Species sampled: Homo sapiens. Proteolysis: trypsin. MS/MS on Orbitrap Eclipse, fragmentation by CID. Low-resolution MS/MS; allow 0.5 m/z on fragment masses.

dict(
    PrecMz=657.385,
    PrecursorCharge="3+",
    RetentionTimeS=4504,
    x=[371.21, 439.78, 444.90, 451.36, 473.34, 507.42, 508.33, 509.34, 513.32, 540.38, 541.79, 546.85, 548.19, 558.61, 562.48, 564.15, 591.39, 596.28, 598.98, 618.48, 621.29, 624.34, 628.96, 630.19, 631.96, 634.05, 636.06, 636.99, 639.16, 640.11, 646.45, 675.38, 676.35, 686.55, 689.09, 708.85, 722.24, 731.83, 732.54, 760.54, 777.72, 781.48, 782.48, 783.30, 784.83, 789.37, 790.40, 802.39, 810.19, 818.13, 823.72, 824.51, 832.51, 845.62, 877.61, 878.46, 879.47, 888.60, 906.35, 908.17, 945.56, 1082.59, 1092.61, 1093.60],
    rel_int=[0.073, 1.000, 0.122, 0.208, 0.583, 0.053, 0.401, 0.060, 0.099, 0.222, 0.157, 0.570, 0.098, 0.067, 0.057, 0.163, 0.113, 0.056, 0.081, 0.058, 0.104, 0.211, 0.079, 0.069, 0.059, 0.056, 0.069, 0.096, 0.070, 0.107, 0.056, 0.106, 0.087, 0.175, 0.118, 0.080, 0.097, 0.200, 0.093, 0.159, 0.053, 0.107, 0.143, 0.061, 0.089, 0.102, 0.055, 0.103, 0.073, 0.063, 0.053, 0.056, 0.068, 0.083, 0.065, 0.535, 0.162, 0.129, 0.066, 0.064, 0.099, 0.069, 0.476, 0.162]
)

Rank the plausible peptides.
1. (+304.21)-ASVVQVGFPC(+57.02)LGK(+304.21): secure

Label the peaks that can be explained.
y5²⁺	439.78
b6²⁺	444.90
y1	451.36
b7²⁺	473.34
y2	508.33
y2 iso1	509.34
y6²⁺	513.32
y7²⁺	541.79
b8²⁺	546.85
b3	562.48
y8²⁺	591.39
y3	621.29
b10²⁺	675.38
b11²⁺	731.83
b12²⁺	760.54
y4	781.48
b5	789.37
b5 iso1	790.40
y5	878.46
y5 iso1	879.47
b6	888.60
b7	945.56
y7	1082.59
b8	1092.61
b8 iso1	1093.60